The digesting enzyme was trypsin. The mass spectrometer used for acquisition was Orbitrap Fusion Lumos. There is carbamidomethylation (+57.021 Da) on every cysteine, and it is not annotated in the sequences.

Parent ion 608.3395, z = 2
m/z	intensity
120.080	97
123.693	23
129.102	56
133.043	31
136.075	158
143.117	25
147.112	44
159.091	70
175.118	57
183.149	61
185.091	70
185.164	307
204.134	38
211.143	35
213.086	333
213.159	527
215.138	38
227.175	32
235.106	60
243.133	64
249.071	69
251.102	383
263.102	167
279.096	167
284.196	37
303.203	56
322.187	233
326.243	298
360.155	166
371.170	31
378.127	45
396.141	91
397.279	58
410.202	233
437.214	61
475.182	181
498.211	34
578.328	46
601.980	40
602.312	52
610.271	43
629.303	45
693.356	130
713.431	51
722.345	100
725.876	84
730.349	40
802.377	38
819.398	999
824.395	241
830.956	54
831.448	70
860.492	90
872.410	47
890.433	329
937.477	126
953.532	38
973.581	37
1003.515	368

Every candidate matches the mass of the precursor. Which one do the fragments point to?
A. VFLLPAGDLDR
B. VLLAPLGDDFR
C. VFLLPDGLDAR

Select B (VLLAPLGDDFR). The matched b and y ions number 1 for A, 11 for B and 1 for C.

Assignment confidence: high
Peak annotations:
ion	m/z
imm. F	120.080
y1	175.118
int(PL-CO)	183.149
a2	185.164
int(PL)	211.143
b2	213.159
int(LL)	227.175
int(DF-CO)	235.106
int(DF)	263.102
y2	322.187
b3	326.243
int(DDF)	378.127
b4	397.279
y7++	410.202
y3	437.214
y6	722.345
y7-NH3	802.377
y7	819.398
y8	890.433
y9	1003.515